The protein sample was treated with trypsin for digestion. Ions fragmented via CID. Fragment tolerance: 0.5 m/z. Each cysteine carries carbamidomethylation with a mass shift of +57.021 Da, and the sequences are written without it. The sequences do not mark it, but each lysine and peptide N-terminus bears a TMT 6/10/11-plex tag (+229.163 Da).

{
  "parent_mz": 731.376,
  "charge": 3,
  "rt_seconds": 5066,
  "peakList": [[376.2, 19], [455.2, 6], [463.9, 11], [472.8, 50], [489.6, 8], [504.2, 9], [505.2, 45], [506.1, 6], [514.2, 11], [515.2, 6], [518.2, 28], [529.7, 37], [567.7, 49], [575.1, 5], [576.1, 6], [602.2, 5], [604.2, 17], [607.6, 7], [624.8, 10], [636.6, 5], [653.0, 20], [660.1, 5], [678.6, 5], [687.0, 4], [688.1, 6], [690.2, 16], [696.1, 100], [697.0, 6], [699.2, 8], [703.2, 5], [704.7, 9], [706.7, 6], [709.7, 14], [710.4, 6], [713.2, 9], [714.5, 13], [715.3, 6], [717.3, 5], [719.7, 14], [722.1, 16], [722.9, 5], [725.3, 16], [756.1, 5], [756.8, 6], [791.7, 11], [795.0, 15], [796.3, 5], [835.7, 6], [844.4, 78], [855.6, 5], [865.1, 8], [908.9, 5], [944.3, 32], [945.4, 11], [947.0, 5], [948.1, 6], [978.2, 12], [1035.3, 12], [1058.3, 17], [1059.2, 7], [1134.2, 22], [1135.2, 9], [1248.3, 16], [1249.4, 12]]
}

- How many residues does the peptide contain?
  15 residues long.

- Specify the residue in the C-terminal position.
  K, that is, lysine.

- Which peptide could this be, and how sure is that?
  VSCCELGVNPDQVEK 0.99

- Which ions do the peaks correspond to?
  376.2 [y1], 472.8 [y6^2], 505.2 [y2], 506.1 [y2+i], 518.2 [b7^2], 529.7 [y7^2], 567.7 [b8^2], 576.1 [b3], 604.2 [y3], 607.6 [y9^2], 624.8 [b9^2], 719.7 [y11-H2O^2], 725.3 [precursor-H2O^3], 795.0 [b12^2], 844.4 [b13^2], 865.1 [b5], 908.9 [b14^2], 944.3 [y6], 945.4 [y6+i], 978.2 [b6], 1035.3 [b7], 1058.3 [y7], 1059.2 [y7+i], 1134.2 [b8], 1135.2 [b8+i], 1248.3 [b9], 1249.4 [b9+i]

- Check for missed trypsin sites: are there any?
  No.